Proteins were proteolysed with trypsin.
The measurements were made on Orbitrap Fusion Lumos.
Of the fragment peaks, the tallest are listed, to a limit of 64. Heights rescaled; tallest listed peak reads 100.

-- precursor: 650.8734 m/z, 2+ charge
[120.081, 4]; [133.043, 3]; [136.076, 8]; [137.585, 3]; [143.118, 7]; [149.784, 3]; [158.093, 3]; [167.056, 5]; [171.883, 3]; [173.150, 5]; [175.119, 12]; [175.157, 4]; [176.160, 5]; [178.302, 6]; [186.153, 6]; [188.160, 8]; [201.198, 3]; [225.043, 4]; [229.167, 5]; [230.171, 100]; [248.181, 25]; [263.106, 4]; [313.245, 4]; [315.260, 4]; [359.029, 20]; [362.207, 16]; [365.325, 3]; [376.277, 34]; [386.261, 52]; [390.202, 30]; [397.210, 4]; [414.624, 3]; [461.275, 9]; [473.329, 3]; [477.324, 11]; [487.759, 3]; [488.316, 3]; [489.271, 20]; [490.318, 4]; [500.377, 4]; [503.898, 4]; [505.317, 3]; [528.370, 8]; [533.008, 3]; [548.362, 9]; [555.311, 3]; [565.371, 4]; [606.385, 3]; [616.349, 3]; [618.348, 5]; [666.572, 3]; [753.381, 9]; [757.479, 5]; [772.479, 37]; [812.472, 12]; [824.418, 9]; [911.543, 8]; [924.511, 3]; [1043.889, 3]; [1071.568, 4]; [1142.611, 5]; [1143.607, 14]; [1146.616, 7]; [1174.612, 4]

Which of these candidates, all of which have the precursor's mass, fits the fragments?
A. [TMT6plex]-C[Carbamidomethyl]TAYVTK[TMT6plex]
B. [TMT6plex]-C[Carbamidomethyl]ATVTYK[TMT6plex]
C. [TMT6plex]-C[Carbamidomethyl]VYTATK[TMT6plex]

(C)
Count of matched b and y ions: 5 for A, 3 for B and 9 for C.

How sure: 0.99
Fragment matches: 133.043 = imm C(cam), 136.076 = imm Y, 230.171 = cleaved tag, 362.207 = a_1, 376.277 = y_1, 390.202 = b_1, 461.275 = a_2, 477.324 = y_2, 489.271 = b_2, 548.362 = y_3, 753.381 = b_4, 812.472 = y_5, 824.418 = b_5, 911.543 = y_6